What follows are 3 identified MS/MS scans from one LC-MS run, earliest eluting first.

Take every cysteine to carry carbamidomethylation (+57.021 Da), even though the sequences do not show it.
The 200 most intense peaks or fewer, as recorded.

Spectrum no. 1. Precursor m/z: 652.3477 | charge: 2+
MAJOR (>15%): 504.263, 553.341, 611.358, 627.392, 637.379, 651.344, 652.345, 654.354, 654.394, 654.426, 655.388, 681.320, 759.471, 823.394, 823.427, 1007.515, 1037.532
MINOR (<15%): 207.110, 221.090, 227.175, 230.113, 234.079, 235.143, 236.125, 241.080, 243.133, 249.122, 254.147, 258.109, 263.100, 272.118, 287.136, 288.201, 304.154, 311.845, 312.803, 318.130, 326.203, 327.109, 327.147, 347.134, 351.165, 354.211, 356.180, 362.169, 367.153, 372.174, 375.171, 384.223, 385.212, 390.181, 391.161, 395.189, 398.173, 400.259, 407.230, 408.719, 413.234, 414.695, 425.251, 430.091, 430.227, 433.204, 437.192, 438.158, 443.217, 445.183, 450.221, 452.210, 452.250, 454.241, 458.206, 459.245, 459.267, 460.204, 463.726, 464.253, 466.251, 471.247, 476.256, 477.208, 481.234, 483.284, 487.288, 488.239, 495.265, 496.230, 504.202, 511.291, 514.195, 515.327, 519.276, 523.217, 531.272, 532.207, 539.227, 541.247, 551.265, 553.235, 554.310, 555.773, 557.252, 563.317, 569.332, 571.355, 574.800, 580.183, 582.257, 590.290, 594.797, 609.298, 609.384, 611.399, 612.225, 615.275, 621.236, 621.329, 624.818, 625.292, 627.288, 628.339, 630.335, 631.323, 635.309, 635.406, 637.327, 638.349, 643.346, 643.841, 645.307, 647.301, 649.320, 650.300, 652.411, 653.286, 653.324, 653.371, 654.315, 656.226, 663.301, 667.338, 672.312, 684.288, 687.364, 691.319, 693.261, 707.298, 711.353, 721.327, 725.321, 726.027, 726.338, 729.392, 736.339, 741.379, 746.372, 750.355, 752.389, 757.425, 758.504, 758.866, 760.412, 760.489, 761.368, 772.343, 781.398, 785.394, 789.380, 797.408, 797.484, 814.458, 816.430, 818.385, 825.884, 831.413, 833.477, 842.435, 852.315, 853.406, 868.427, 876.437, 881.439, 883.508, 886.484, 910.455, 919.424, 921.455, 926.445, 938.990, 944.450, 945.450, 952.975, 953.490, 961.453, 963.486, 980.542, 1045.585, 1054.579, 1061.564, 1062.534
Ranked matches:
- LEEANALVIGM[Oxidation]K	high
Mods: oxidation on M11
Calculated mass: 1302.6853 Da
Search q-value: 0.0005
What each peak is: parent^2+ 652.345, b8-NH3 823.427, y3 351.165, b2 243.133, b3 372.174, y8-CH4SO 797.484, y4 464.253, b7 741.379, y5 563.317, parent-NH3^2+ 643.841, parent-H2O^2+ 643.346, y10 1061.564, b4 443.217, b5 557.252

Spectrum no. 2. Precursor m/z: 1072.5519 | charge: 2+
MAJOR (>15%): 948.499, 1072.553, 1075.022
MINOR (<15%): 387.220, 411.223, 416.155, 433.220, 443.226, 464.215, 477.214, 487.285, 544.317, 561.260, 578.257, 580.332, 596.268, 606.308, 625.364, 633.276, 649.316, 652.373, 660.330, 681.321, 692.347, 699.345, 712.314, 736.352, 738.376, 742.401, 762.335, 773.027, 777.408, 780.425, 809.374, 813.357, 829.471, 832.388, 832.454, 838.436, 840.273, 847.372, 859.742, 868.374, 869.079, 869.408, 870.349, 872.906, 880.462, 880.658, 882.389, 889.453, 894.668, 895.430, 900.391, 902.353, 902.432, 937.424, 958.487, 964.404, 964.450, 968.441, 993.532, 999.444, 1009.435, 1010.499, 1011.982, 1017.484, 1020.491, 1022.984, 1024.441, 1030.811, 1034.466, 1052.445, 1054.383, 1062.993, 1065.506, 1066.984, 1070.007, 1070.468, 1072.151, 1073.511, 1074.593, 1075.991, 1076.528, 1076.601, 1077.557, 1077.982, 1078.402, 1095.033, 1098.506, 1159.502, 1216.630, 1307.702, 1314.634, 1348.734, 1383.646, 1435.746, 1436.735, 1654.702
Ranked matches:
- FTPSYIQSAGVNVQQIYTK	high
Mods: none
Calculated mass: 2143.0950 Da
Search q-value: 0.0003
What each peak is: parent^2+ 1072.553, y17^2+ 948.499, y8 993.532, y9-H2O 1074.593, y13 1435.746, y12 1307.702, b5-H2O 578.257, y3 411.223, b5 596.268, y6 780.425, y5 652.373

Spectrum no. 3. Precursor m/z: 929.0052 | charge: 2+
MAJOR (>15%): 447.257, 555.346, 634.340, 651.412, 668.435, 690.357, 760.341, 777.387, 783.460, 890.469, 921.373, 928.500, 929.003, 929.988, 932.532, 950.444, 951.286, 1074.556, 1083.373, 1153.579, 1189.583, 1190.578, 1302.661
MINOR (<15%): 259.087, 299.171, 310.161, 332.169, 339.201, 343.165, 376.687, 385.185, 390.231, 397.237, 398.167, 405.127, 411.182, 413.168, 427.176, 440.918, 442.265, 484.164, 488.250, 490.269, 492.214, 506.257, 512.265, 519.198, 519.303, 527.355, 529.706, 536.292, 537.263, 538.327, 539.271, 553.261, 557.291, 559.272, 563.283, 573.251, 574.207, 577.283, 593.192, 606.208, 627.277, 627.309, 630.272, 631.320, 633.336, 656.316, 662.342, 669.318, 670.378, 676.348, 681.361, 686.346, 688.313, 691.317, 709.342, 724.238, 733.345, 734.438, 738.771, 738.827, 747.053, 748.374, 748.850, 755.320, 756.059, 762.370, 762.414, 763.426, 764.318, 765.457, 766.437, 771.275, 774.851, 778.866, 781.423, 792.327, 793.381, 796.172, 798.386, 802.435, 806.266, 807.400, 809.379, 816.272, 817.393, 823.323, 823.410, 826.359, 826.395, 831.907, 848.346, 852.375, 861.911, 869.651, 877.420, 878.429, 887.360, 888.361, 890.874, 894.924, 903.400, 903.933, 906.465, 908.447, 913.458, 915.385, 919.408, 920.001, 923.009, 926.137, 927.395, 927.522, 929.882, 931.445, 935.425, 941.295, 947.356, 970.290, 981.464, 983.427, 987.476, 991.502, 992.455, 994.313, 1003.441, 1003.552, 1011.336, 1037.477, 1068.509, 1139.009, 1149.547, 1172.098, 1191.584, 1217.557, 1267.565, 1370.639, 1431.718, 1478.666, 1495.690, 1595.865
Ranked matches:
- ILTNLLDPNTSITQASR	high
Mods: none
Calculated mass: 1856.0003 Da
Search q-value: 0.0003
What each peak is: y10 1074.556, b7 783.460, y11 1189.583, y12 1302.661, y11 iso1 1190.578, b5 555.346, parent^2+ 929.003, b6-NH3 651.412, b6 668.435, a5 527.355, y7 762.414, b4 442.265, y11 iso2 1191.584, b5-NH3 538.327, b7-NH3 766.437, b15 1595.865, y15-NH3^2+ 807.400, parent-H2O^2+ 920.001, b7-H2O 765.457

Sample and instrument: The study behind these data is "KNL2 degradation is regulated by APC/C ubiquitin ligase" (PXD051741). The biological source of the sample is Arabidopsis thaliana. Experimental condition: extract: IgG bead affinity purification, in-gel tryptic digest. Proteins were subjected to digestion with trypsin. MS/MS acquired on maXis.